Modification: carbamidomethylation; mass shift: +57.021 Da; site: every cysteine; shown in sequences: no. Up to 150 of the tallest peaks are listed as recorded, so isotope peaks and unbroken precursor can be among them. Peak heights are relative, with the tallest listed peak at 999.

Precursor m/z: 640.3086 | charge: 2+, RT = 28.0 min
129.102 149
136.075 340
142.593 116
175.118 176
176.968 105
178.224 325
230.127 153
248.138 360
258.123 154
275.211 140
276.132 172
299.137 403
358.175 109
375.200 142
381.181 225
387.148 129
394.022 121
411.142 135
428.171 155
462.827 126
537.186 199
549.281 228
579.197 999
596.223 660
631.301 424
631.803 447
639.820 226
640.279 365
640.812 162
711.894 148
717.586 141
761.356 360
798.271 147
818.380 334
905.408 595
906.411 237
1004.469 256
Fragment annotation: {"905.41": "y9", "631.80": "parent-H2O++ isotope", "631.30": "parent-H2O++", "761.36": "y7", "248.14": "a2", "818.38": "y8", "1004.47": "y10", "906.41": "y9 isotope", "549.28": "y5", "381.18": "y7++", "175.12": "y1", "276.13": "b2", "258.12": "b2-H2O", "375.20": "b3", "358.18": "b3-NH3"}
Sequences that fit:
1) QFVSGPDTAMAR | almost certain
Mods: none
Monoisotopic mass: 1278.6027 Da
Error: -0.0 ppm
Explained intensity: 44%
Backbone bonds with an ion: 6 of 11
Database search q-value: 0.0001
Protein match: Peptidase M20 domain-containing protein 2 (MSMEG_1679, A0QT17)
Protein's organism: Mycolicibacterium smegmatis
Precursor neutral mass: 1278.603 Da

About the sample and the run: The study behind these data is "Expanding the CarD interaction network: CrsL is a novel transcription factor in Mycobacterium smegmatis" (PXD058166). Sample species: Mycolicibacterium smegmatis. Experimental condition: material: cells; genotype: ApeB-FLAG; treatment: anhydrotetracycline induction; dose: 10 ng/mL anhydrotetracycline; time: stationary phase (24 h); medium: Middlebrook 7H9 with 0.2% glycerol and 0.05% Tween 80; extract: anti-FLAG immunoprecipitation eluate. Protease used: trypsin. MS2 spectra: HCD, acquired on Orbitrap Fusion Lumos.